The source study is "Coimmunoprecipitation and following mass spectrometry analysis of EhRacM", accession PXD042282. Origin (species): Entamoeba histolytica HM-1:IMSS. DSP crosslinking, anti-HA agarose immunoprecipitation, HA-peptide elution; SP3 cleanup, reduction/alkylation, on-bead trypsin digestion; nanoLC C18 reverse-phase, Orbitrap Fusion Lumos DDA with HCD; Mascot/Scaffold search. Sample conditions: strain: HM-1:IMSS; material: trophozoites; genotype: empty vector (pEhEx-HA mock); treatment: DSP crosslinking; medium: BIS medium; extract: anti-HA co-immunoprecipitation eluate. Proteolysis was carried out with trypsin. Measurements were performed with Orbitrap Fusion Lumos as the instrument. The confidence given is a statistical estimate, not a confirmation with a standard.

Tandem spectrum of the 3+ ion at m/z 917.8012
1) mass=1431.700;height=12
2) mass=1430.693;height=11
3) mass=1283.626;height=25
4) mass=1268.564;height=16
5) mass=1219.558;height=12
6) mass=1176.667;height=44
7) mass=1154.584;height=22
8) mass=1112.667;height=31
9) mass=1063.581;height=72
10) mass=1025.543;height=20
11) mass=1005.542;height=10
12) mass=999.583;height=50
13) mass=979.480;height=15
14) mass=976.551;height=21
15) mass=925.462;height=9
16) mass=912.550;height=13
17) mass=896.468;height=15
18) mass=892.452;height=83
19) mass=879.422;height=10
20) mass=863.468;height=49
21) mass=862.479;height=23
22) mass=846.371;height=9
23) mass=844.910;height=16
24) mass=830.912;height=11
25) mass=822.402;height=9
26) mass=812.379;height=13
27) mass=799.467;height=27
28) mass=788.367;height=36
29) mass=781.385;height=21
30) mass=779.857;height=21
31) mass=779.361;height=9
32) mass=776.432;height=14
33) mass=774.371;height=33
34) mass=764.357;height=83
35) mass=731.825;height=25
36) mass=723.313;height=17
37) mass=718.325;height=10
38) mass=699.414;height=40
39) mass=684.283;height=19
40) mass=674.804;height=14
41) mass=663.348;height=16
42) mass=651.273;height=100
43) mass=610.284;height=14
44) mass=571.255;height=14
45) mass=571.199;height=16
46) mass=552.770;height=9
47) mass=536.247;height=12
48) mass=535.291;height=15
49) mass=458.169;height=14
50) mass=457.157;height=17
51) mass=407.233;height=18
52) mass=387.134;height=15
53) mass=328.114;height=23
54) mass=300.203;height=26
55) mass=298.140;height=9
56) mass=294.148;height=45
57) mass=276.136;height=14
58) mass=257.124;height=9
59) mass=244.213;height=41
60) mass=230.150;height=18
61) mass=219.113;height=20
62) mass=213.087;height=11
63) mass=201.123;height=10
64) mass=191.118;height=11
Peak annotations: 201.123 [int LS]; 213.087 [int PD]; 230.150 [y2-CH4SO]; 257.124 [int QQ]; 276.136 [y2-H2O]; 294.148 [y2]; 328.114 [int PDD]; 407.233 [y3]; 457.157 [int PDDE]; 535.291 [y4]; 536.247 [b4]; 552.770 [b9++]; 571.199 [int PDDEN]; 610.284 [b10++]; 651.273 [b5]; 663.348 [y5]; 674.804 [b11++]; 684.283 [int PDDENL]; 723.313 [b12-NH3++]; 731.825 [b12++]; 764.357 [b6]; 776.432 [y6]; 779.361 [b13-H2O++]; 779.857 [b13-NH3++]; 788.367 [b13++]; 799.467 [y7-CH4SO]; 844.910 [b14++]; 863.468 [y7]; 879.422 [b15-H2O++]; 892.452 [b7]; 896.468 [precursor-CH4SO+++]; 912.550 [y8-CH4SO]; 976.551 [y8]; 979.480 [b17-H2O++]; 999.583 [y9-CH4SO]; 1063.581 [y9]; 1112.667 [y10-CH4SO]; 1176.667 [y10]; 1219.558 [b10]
Sequence: SRYEDIKPDDENLLSLSLQQIM[+15.9949]K
How sure: 99%
Next best: none found
Theoretical neutral mass: 2750.3797 Da; Protein: Dynamin-like protein (EHI_052740, C4M3R5); Position in protein: 305-327; Species: Entamoeba histolytica; Observed mass: 2750.382 Da